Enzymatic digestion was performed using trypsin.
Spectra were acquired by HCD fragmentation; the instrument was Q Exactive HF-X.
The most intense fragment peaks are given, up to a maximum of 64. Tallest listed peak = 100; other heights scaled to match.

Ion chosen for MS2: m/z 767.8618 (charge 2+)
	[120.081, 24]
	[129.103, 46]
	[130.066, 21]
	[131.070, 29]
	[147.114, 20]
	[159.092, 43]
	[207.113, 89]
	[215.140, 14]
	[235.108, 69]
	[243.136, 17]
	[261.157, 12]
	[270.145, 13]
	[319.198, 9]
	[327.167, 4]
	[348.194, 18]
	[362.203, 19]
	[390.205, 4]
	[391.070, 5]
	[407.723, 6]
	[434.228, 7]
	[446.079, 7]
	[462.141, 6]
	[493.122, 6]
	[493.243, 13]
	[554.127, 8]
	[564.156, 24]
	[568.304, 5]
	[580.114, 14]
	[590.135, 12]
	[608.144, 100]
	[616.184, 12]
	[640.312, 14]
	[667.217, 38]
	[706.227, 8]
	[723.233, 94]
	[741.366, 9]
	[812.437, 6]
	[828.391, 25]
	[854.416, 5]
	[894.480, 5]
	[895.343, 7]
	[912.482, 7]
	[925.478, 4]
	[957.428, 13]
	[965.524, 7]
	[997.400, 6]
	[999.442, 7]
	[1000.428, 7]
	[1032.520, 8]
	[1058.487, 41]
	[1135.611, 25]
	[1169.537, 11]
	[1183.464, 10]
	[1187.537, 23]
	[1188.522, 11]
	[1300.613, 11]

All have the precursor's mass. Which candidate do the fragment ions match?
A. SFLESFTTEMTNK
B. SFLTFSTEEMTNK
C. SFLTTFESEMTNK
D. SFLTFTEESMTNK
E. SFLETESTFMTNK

E, that is, SFLETESTFMTNK.

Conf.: confident, 99%
Fragment annotation: 207.113 a(2), 235.108 b(2), 129.103 y(1)-H2O, 1058.487 y(9), 828.391 y(7), 120.081 imm(F), 1187.537 y(10), 147.114 y(1), 362.203 y(3), 348.194 b(3), 640.312 y(5), 493.243 y(4), 957.428 y(8), 261.157 y(2), 1169.537 y(10)-H2O, 1300.613 y(11), 741.366 y(6), 390.205 int FLE